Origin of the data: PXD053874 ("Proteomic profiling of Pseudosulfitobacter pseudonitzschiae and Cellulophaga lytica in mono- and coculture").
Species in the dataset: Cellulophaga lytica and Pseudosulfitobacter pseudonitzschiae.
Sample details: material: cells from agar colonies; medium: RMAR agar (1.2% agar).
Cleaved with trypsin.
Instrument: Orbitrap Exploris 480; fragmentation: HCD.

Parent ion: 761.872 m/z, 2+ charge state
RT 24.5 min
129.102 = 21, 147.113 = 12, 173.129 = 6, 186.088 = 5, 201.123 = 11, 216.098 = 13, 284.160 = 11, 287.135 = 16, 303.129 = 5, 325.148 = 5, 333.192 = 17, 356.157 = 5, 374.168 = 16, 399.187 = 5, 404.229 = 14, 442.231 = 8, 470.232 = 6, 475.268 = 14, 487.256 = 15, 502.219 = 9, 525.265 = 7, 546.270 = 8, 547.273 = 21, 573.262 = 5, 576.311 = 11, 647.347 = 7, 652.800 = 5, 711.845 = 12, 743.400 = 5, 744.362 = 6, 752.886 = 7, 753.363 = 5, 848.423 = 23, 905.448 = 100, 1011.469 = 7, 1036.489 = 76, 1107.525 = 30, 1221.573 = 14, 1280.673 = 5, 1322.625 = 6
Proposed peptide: LSTNAMGSNATAAWK
Match confidence: almost certain, 99%
Modified residues: none; Monoisotopic mass: 1521.7246 Da; Backbone bonds with an ion: 12 of 14; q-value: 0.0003; Source protein: succinate dehydrogenase (Celly_1407, F0RHX0); Species: Cellulophaga lytica; Peptide ends: one end was not made by the enzyme
Annotation: y1-H2O = 129.10; y1 = 147.11; a2 = 173.13; int(NA) = 186.09; b2 = 201.12; int(TN) = 216.10; b3-H2O = 284.16; int(TNA) = 287.14; int(STN) = 303.13; y2 = 333.19; int(STNA) = 374.17; b4-NH3 = 399.19; y3 = 404.23; b5-NH3 = 470.23; y4 = 475.27; b5 = 487.26; y5 = 576.31; y6 = 647.35; y13-H2O^2+ = 652.80; y7-NH3 = 744.36; parent-NH3^2+ = 753.36; y8 = 848.42; y9 = 905.45; y10 = 1036.49; y11 = 1107.53; y12 = 1221.57; y13 = 1322.63